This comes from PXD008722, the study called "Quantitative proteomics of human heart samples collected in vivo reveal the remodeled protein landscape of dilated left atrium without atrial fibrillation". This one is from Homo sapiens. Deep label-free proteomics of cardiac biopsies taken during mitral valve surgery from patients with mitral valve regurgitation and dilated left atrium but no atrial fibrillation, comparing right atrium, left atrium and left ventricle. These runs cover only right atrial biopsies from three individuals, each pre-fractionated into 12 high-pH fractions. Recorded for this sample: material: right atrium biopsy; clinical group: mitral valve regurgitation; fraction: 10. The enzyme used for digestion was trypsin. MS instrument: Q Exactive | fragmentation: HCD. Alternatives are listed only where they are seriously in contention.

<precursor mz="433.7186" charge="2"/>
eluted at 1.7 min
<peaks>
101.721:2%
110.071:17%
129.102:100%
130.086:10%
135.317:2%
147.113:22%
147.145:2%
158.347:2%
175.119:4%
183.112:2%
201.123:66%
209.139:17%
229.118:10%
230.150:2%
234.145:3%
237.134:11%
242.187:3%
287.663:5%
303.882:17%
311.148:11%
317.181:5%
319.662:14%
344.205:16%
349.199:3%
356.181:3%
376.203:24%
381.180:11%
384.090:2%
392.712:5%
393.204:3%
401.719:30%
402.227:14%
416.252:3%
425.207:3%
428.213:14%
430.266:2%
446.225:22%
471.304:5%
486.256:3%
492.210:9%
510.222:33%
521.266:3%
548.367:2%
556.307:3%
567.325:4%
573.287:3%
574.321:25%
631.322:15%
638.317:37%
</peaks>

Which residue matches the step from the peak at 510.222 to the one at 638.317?
The gap comes to 128.095. The residue that fits is lysine (K), residue mass 128.095.

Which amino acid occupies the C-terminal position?
Residue: lysine (K).

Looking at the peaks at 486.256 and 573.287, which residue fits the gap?
Here the gap is 87.031, a match for serine (S) with its residue mass of 87.032.

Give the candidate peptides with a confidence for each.
DLKESM[Oxidation]K
Confidence in the match: very high, 99%
Other contenders: -

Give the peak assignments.
y1-H2O = 129.10, y1-NH3 = 130.09, y1 = 147.11, a2 = 201.12, b2 = 229.12, y2-CH4SO = 230.15, internal LK = 242.19, y5-CH4SO++ = 287.66, y5-NH3++ = 311.15, y3-CH4SO = 317.18, y5++ = 319.66, y6-CH4SO++ = 344.21, y6++ = 376.20, y3 = 381.18, p-CH4SO++ = 401.72, p-NH3++ = 425.21, y4-CH4SO = 446.23, b4 = 486.26, y4-H2O = 492.21, y4 = 510.22, b5 = 573.29, y5-CH4SO = 574.32, y5 = 638.32